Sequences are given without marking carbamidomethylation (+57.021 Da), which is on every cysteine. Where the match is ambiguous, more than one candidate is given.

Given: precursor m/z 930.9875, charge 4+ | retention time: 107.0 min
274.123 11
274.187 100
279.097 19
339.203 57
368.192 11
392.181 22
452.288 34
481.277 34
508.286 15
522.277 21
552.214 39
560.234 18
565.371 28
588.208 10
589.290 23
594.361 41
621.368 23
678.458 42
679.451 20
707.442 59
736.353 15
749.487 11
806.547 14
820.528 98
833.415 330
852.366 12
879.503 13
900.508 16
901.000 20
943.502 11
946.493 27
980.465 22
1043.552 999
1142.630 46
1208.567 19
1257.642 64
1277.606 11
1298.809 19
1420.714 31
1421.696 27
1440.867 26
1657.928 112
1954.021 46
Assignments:
y2: 274.187
y5: 589.290
y6: 736.353
y7: 833.415
y8: 946.493
y9: 1043.552
y9^2: 522.277
y10: 1142.630
y11: 1257.642
y12: 1420.714
b4: 368.192
b5: 481.277
b6: 594.361
b7: 707.442
b8: 820.528
b14: 1440.867
b17^2: 900.508
a7: 679.451
CL internal: 274.123
YD internal: 279.097
PQI internal: 339.203
LYD internal: 392.181
PQIL internal: 452.288
CLYD internal: 552.214
PFAED internal: 560.234
PQILL internal: 565.371
PQILLL internal: 678.458
Likeliest peptide: AAPQILLLKPNPAIEDDVECLYDVPLPFAEDVR
Estimated confidence: firm
PTMs: only the fixed ones | Formula: C169H266N40O52S | Calculated mass: 3719.9121 Da | Precursor mass error: +2.4 ppm | Bond coverage: 16 of 32 | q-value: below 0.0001 | Protein: ATP-dependent DNA helicase II subunit 2 (SMACR_00164, A0A8S8ZHS4) | Organism: Sordaria macrospora | Stretches of unproven order: A1-Q4, K9-I14, E15-D17, V18-L21, A29-D31, V32-R33

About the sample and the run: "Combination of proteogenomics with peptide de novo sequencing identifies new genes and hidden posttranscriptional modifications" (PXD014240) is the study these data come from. Organism: Sordaria macrospora. Digestion: trypsin.